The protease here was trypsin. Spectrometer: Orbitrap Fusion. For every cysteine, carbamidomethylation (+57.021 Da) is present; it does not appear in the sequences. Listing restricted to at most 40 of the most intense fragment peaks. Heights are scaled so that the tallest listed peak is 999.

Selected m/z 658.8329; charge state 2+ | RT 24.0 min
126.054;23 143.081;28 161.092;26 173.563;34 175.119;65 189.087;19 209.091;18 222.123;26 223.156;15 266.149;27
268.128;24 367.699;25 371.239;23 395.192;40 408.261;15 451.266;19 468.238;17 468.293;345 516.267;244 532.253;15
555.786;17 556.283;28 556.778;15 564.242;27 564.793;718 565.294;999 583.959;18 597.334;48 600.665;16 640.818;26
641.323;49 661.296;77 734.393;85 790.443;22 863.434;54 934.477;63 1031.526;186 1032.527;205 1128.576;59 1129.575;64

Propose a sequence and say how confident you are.
* STPPAEHEPPVR: secure

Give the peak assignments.
175.119 = y1, 371.239 = y3, 468.293 = y4, 597.334 = y5, 734.393 = y6, 367.699 = y6²⁺, 863.434 = y7, 934.477 = y8, 1031.526 = y9, 516.267 = y9²⁺, 1128.576 = y10, 564.793 = y10²⁺, 189.087 = b2, 451.266 = y4-NH3, 555.786 = y10-H2O²⁺, 556.283 = y10-NH3²⁺, 268.128 = b3-H2O, 161.092 = a2, 266.149 = int PPA, 395.192 = int PPAE, 532.253 = int PPAEH, 564.242 = int PAEHE, 661.296 = int PPAEHE, 565.294 = y10²⁺+i, 1032.527 = y9+i, 1129.575 = y10+i

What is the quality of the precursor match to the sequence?
Using the theoretical m/z of 658.8333, one obtains an error of -0.6 ppm.

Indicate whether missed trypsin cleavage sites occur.
No site was missed.

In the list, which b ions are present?
b2.